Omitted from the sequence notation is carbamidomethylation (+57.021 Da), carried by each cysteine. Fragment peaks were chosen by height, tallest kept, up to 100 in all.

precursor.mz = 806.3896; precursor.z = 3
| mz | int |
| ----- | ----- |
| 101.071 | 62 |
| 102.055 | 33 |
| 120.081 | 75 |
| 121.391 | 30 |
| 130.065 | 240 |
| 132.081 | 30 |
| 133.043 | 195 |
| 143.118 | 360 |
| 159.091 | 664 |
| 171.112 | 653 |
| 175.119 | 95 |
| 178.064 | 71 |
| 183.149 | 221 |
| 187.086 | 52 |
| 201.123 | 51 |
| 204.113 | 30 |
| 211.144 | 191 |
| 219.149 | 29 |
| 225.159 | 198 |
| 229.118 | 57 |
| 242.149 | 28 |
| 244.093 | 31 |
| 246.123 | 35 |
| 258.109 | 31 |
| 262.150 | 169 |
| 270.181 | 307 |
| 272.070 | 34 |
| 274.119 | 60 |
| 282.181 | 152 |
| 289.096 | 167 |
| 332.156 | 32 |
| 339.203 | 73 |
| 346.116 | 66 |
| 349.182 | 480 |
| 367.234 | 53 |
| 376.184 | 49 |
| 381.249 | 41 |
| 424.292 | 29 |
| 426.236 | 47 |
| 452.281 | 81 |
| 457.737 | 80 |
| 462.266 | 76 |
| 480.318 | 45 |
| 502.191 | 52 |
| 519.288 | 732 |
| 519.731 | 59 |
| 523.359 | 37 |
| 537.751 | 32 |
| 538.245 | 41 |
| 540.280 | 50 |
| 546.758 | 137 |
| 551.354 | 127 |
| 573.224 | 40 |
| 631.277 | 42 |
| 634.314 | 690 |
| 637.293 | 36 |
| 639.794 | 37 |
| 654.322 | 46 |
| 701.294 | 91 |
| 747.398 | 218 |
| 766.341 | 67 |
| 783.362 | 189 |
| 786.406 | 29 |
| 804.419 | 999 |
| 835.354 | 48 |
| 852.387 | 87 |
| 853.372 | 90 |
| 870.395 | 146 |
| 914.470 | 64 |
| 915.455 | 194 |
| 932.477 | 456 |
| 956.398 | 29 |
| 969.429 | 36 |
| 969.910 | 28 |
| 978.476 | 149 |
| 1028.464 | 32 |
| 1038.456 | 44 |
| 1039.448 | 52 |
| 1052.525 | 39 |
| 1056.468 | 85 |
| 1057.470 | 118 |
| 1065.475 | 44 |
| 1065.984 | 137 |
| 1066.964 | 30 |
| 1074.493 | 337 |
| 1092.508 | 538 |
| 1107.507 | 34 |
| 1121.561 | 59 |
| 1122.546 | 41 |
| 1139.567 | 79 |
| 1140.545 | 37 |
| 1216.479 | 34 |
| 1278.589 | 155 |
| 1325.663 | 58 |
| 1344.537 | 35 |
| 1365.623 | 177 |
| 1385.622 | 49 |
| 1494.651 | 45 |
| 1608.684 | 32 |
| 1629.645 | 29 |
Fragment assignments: {"101.071": "imm. Q", "102.055": "imm. E", "133.043": "imm. C(cam)", "143.118": "a2", "159.091": "imm. W", "171.112": "b2", "175.119": "y1", "183.149": "PL-CO internal", "201.123": "LS internal", "211.144": "PL internal", "229.118": "LD internal", "242.149": "LAG internal", "244.093": "NE internal", "246.123": "SW-CO internal", "262.150": "y2", "270.181": "b3", "274.119": "SW internal", "282.181": "PLA internal", "289.096": "CQ internal", "332.156": "y3-NH3", "339.203": "PLAG internal", "346.116": "CQG internal", "349.182": "y3", "367.234": "b4", "381.249": "VPLA internal", "426.236": "PLAGS internal", "457.737": "y9-H2O++", "462.266": "y4", "480.318": "b5", "519.288": "y5", "523.359": "a6", "537.751": "y10-H2O++", "538.245": "y10-NH3++", "540.280": "PLAGSN internal", "546.758": "y10++", "551.354": "b6", "634.314": "y6", "639.794": "y11++", "747.398": "y7", "786.406": "y8-H2O", "804.419": "y8", "853.372": "y15-NH3++", "914.470": "y9-H2O", "915.455": "y9-NH3", "932.477": "y9", "969.429": "y18++", "1065.475": "y20-H2O++", "1065.984": "y20-NH3++", "1074.493": "y20++", "1092.508": "y10", "1121.561": "b12-H2O", "1122.546": "b12-NH3", "1139.567": "b12", "1278.589": "y11", "1365.623": "y12", "1494.651": "y13"}
Peptide call: GLVPLAGSNNESWCQGLDGLSSR
Est. probability: 99%
PTMs: only the fixed ones | Calculated mass: 2416.1441 Da | Bond coverage: 18 of 22 | Taxon: Marchantia polymorpha | Precursor neutral mass: 2416.147 Da

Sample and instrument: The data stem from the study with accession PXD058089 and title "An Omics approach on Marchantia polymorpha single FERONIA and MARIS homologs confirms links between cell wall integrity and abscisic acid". Derived from Marchantia polymorpha. Sample conditions: run type: fraction series; material: thallus with rhizoids; pooled conditions: Tak-1, Tak-2, Mpfer-1, Mpmri-1; extract: strong cation exchange fractionation; fraction: SCX fraction 5. The proteins underwent trypsin digestion. Spectra were recorded on Q Exactive Plus using HCD fragmentation.